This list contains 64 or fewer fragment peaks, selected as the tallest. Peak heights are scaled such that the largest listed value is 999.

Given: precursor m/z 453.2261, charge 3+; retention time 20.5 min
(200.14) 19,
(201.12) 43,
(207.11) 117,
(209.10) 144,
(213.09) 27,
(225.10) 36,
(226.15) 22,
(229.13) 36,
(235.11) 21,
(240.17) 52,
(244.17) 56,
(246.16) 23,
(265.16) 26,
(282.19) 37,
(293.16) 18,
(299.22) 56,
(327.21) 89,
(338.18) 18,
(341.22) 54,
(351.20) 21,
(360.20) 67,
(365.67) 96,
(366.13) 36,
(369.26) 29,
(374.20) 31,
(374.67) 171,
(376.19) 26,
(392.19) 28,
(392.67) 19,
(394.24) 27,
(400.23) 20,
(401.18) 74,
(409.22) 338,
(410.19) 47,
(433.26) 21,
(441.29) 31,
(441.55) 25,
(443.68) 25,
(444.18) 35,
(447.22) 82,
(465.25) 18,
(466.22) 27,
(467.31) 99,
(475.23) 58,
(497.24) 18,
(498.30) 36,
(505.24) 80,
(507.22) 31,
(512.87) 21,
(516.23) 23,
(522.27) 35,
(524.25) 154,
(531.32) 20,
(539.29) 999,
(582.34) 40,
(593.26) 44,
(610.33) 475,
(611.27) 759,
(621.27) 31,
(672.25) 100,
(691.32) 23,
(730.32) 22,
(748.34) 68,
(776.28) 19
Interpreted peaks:
ion	m/z
y2	246.16
y3	409.22
y4	524.25
y5	611.27
y6	748.34
y6 2+	374.67
y7 2+	410.19
y9 2+	516.23
b2	327.21
b4	539.29
b5	610.33
b6 2+	374.20
b8 2+	475.23
y2-NH3	229.13
y3-NH3	392.19
y5-H2O	593.26
y6-H2O	730.32
y6-H2O 2+	365.67
y7-H2O 2+	401.18
b4-NH3	522.27
b8-H2O 2+	466.22
a2	299.22
a5	582.34
precursor-H2O 3+	447.22
int. YA-CO	207.11
int. AH	209.10
int. PD	213.09
int. HS	225.10
int. YA	235.11
int. SDY	366.13
Shortlist:
- [Carbamidomethyl]-RLPDAHSDYAR (confidence 0.70)
- something unlisted (confidence 0.30)

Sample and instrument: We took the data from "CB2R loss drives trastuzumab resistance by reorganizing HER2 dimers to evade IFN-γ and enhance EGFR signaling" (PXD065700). Sample origin: Homo sapiens. Experimental condition: strain: HEK293T; material: cells; genotype: wild type. Digestion enzyme: trypsin. Spectra were acquired by HCD fragmentation; the instrument was Q Exactive.